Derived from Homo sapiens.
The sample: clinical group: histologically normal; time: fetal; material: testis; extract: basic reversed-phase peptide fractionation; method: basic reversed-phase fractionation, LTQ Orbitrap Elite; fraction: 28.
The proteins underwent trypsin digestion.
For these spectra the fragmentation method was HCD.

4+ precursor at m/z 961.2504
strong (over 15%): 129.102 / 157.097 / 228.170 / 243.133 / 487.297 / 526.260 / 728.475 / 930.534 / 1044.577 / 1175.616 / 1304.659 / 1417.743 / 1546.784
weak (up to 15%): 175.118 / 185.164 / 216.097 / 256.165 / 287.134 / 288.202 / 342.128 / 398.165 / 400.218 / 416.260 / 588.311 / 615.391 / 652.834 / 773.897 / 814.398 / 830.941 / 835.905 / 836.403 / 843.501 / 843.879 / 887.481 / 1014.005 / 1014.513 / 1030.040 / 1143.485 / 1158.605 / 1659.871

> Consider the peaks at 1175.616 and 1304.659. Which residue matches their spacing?
Gap of 129.043 observed, consistent with residue mass 129.043 for glutamate (E).

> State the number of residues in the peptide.
Residues: 34.

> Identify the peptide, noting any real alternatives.
[Carbamyl]-IVKPNGEKPDEFESGISQALLELEMNSDLKAQLR - near certain

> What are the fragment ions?
129.102 → a1
1304.659 → y11
487.297 → y4
1175.616 → y10
1044.577 → y9
157.097 → b1
1546.784 → y13
228.170 → a2
1417.743 → y12
930.534 → y8
728.475 → y6
526.260 → internal-PNGEK
243.133 → internal-LE
1659.871 → y14
416.260 → y3
287.134 → internal-SQA
398.165 → internal-PNGE
615.391 → y5
175.118 → y1
256.165 → b2
1030.040 → y18²⁺
216.097 → internal-SQ
843.501 → y7
588.311 → y10²⁺
400.218 → internal-ISQA
288.202 → y2
773.897 → y13²⁺
836.403 → b15²⁺ iso1
342.128 → internal-PDE
1158.605 → y21²⁺
652.834 → y11²⁺
835.905 → b15²⁺

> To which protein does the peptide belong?
Small ribosomal subunit protein eS7 (RPS7, P62081), residues 8 to 41.